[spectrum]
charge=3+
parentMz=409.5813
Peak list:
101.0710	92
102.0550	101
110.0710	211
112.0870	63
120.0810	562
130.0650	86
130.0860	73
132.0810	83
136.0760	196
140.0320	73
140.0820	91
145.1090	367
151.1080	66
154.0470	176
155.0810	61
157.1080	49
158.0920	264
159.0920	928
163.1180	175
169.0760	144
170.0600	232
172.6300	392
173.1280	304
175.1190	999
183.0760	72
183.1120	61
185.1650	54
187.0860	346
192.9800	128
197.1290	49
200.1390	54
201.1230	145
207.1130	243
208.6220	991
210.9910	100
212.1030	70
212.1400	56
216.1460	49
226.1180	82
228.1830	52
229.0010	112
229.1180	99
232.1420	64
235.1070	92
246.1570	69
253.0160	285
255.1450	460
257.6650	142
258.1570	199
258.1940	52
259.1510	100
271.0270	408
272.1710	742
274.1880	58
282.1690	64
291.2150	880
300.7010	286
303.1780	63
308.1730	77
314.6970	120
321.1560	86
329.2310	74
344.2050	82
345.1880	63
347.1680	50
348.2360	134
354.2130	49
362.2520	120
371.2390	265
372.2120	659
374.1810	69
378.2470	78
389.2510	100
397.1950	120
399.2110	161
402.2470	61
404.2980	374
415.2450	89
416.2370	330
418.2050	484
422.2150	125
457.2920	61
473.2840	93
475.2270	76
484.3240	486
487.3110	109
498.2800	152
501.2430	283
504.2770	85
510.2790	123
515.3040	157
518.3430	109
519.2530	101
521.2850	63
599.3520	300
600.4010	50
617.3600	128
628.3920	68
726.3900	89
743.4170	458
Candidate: [iTRAQ4plex]-RDVLDLVPR (firm)
PTMs: an iTRAQ 4-plex tag on the N-terminus | Formula: C51[13C]3H95N16[15N]O15 | Theoretical neutral mass: 1225.7265 Da | Precursor error: -3.6 ppm | Matched intensity: 39% | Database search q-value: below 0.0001 | Protein match: Nuclear pore membrane glycoprotein 210-like (Nup210l, Q9D2F7) | Position in protein: 1217-1225 | Organism: Mus musculus | Order not shown by the fragments: none
What each peak is: 175.1190 (y1), 272.1710 (y2), 371.2390 (y3), 484.3240 (y4), 599.3520 (y5), 151.1080 (b1^2+), 416.2370 (b2), 208.6220 (b2^2+), 515.3040 (b3), 258.1570 (b3^2+), 628.3920 (b4), 314.6970 (b4^2+), 743.4170 (b5), 372.2120 (b5^2+), 157.1080 (y1-H2O), 158.0920 (y1-NH3), 255.1450 (y2-NH3), 354.2130 (y3-NH3), 399.2110 (b2-NH3), 498.2800 (b3-NH3), 726.3900 (b5-NH3), 487.3110 (a3), 112.0870 (imm. R-NH3), 145.1090 (whole tag)

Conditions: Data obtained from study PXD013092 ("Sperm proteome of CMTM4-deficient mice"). The sample originates from Mus musculus. Sample details: material: sperm; itraq mix: Cmtm4 knockout and wild type. enzyme=trypsin. Recorded on Q Exactive.